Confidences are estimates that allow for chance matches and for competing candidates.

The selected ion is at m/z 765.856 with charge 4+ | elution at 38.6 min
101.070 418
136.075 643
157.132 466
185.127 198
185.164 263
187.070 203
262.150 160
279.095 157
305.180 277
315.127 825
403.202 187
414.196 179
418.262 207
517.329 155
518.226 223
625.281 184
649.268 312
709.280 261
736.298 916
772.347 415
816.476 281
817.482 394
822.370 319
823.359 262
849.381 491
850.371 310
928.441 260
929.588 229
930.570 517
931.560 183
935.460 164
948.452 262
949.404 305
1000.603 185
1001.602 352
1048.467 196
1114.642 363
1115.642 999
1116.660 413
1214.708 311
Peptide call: ALYDAELSQMQTHISDTSVVLSMDNNR, carrying a sodium ion in place of a proton (+21.982 Da) at an undetermined site (40%)
Neutral mass: 3059.395 Da
Explained peaks: Q immonium 101.070, Y immonium 136.075, a2 157.132, b2 185.127, y3 403.202, y4 518.226, y5 649.268, y6 736.298, y7 849.381, y8 948.452, b19-NH3 2+ 1048.467

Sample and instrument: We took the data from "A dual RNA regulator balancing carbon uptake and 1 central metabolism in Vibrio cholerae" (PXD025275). Species of origin: Vibrio cholerae O1 biovar El Tor str. N16961. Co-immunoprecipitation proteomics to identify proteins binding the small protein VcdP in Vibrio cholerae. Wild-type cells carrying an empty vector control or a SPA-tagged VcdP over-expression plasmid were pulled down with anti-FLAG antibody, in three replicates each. Recorded for this sample: material: cell lysate immunoprecipitate; genotype: wild type with empty vector control; treatment: anti-FLAG pull-down; medium: LB; time: mid-log phase. Peptides were generated by digestion with trypsin. Precursors were fragmented using HCD; instrument: Q Exactive Plus.